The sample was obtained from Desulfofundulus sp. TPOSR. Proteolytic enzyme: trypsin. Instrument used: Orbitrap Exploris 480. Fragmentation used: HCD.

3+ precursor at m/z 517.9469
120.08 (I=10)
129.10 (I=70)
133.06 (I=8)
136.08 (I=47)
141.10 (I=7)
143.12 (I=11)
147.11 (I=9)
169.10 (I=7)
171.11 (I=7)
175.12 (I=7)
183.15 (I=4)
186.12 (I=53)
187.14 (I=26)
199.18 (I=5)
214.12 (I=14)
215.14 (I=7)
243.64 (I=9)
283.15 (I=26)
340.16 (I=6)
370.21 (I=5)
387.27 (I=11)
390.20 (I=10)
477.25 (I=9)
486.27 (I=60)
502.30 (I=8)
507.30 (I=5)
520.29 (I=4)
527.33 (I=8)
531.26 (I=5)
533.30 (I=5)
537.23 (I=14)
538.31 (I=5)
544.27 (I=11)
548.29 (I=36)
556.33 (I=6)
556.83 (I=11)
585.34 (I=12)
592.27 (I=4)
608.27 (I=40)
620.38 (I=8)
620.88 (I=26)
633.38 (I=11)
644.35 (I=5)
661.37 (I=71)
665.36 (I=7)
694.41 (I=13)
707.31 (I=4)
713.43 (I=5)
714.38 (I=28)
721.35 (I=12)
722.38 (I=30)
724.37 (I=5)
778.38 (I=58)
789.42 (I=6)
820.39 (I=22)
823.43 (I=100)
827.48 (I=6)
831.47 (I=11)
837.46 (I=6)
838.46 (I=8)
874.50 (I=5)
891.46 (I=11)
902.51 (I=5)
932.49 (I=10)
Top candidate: KYNAAIIGLAM(ox)NEK, probability 99%
Calculated monoisotopic mass: 1550.8127 Da; Precursor error: +4.0 ppm; Bond coverage: 9 of 13; Observed mass: 1550.819 Da
Explained peaks: y1 +K = 147.11 | y3 +NE = 390.20 | y4 +M(ox) = 537.23 | y5 +A = 608.27 | y6 +L = 721.35 | y7 +G = 778.38 | y8 +I = 891.46 | b4 = 477.25 | b5 +A = 548.29 | b6 +I = 661.37 | b8 +IG = 831.47 | y1-H2O = 129.10 | y5-CH4SO = 544.27 | y7-CH4SO = 714.38 | b5-NH3 = 531.26 | b6-NH3 = 644.35 | a5 = 520.29 | a6 = 633.38 | int. NAAI = 370.21 | immonium Y = 136.08
Probable co-eluting peptide: NVTGYDLVR, charge 2, m/z 518.78; its peaks: y1 = 175.12 | b2 = 214.12 | y3 = 387.27 | y5 = 665.36 | y6 = 722.38 | y7 = 823.43